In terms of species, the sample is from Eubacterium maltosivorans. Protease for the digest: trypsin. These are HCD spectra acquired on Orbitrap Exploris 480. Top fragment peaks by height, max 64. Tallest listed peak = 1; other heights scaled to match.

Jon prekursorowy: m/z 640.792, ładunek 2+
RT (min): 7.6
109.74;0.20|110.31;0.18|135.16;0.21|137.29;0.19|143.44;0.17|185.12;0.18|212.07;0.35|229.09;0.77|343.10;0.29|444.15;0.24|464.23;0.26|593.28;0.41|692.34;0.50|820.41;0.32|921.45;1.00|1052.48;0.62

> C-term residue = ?
Residue: lysine (K).

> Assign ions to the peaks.
212.07: b2-NH3; 229.09: b2; 343.10: b3-NH3; 444.15: b4-NH3; 464.23: y4; 593.28: y5; 692.34: y6; 820.41: y7; 921.45: y8; 1052.48: y9

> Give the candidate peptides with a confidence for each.
NNMTQVETSEK
Probability correct: 99%
Lower-ranked matches: none close